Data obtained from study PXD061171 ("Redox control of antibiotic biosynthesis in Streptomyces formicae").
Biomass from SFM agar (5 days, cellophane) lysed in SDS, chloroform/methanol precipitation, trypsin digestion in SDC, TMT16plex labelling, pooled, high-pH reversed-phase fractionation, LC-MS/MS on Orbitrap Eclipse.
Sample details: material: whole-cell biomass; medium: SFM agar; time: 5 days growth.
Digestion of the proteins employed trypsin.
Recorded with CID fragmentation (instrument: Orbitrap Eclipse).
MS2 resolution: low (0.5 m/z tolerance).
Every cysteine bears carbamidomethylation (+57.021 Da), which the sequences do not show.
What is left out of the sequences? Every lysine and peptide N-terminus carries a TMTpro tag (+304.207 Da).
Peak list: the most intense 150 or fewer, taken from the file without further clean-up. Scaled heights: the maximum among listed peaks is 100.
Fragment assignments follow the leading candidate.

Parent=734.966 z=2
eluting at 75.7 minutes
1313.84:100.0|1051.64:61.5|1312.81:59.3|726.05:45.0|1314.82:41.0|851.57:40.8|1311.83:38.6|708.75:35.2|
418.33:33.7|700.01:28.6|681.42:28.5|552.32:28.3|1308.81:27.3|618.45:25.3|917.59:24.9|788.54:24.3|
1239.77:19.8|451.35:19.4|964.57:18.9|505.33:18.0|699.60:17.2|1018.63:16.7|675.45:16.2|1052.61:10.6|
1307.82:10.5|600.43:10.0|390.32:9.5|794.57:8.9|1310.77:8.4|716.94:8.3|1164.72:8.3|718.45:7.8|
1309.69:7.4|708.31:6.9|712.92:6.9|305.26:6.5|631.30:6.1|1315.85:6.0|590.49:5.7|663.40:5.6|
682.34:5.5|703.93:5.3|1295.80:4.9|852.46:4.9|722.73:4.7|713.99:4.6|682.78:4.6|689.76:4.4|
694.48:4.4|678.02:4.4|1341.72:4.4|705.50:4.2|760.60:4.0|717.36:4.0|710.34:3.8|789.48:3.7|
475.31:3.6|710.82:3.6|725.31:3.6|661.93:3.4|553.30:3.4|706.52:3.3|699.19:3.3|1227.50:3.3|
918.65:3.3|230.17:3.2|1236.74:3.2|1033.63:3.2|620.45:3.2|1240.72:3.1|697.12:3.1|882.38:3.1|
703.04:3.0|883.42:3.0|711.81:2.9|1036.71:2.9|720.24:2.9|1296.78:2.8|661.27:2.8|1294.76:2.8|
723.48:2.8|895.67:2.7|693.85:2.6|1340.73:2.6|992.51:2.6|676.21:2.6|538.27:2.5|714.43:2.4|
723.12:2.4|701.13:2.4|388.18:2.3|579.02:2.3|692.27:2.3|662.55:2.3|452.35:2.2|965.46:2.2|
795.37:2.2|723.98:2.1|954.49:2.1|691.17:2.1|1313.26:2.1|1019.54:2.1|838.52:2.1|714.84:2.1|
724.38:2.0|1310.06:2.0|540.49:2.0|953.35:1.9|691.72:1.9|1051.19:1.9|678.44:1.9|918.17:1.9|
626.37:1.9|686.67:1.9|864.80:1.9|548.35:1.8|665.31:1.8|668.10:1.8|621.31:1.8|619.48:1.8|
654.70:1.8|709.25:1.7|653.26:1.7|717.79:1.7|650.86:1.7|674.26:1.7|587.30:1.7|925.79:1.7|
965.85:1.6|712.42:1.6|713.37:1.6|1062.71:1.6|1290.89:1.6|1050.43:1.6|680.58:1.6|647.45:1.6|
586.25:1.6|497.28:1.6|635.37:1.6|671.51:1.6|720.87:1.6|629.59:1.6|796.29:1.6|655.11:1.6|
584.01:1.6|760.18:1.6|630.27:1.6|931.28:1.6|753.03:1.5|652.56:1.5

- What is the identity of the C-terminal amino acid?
  Lysine (K)

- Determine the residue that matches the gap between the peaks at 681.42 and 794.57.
  A difference of 113.15 is observed; it matches leucine or isoleucine (L/I), residue mass 113.08.

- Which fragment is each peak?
  451.35  y1
552.32  y2
681.42  y3
794.57  y4
851.57  y5
964.57  y6
1051.64  y7
418.33  b1
505.33  b2
618.45  b3
675.45  b4
788.54  b5
917.59  b6
1018.63  b7
663.40  y3-H2O
1033.63  y7-H2O
600.43  b3-H2O
390.32  a1
590.49  a3
726.05  prec-H2O++
452.35  y1 iso1
553.30  y2 iso1
619.48  b3 iso1
682.34  y3 iso1
789.48  b5 iso1
852.46  y5 iso1
965.46  y6 iso1
1019.54  b7 iso1
1052.61  y7 iso1

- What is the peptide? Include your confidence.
  LSLGIETK
Estimated confidence: 99%

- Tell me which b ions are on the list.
  b1, b2, b3, b4, b5, b6 and b7.

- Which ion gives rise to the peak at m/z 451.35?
  The annotation at m/z 451.35 is y1, which stands for the last residue (K), charge 1+.

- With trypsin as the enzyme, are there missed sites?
  Missed sites: 0.